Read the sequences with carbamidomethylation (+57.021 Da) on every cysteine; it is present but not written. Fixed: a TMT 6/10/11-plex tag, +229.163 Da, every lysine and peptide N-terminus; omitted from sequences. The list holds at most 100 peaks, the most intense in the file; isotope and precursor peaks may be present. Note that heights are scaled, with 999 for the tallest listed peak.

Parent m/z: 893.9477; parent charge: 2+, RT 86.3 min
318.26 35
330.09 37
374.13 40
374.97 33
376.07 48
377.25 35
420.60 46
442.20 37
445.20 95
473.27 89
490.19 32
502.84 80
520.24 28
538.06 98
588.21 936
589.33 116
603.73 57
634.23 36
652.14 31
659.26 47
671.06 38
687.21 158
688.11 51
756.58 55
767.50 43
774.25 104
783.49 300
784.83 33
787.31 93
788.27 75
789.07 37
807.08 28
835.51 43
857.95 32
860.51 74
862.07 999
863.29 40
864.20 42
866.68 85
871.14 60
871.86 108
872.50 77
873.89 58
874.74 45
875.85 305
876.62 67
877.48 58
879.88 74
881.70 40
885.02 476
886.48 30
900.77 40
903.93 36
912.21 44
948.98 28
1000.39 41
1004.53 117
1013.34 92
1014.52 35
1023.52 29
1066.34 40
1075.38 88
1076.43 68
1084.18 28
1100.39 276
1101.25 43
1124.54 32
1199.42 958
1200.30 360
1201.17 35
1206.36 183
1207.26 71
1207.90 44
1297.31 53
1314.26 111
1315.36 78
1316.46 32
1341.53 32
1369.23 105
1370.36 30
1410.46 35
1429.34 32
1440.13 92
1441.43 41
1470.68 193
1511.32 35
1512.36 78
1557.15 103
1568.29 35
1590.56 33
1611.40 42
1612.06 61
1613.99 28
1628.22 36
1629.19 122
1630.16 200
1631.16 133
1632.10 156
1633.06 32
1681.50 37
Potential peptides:
* SGVDVSTEAMYAATR	confident, 99%
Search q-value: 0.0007
Taxon: Mus musculus
Neutral mass: 1785.881 Da
Stretches of unproven order: Y11-R15
Fragment ions: 783.49 [y7], 912.21 [y8], 1013.34 [y9], 1100.39 [y10], 1199.42 [y11], 1314.26 [y12], 1470.68 [y14], 374.13 [b2], 473.27 [b3], 588.21 [b4], 687.21 [b5], 774.25 [b6], 1004.53 [b8], 1075.38 [b9], 1206.36 [b10], 330.09 [y3-NH3], 445.20 [a3], 659.26 [a5], 885.02 [prec-H2O++], 589.33 [b4 isotope], 688.11 [b5 isotope], 1014.52 [y9 isotope], 1076.43 [b9 isotope], 1101.25 [y10 isotope], 1200.30 [y11 isotope], 1207.26 [b10 isotope], 1315.36 [y12 isotope]

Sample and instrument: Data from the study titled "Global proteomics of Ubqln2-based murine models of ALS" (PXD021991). The study covers Homo sapiens and Mus musculus. Sample details: material: hippocampus; tmt channels: Ubqln2 knockout and wild type littermates mixed; method: TMT10-plex SPS-MS3, Orbitrap Fusion; fraction: 12. Proteolysis was carried out with trypsin. For these spectra the fragmentation method was CID. Low-resolution MS/MS; allow 0.5 m/z on fragment masses.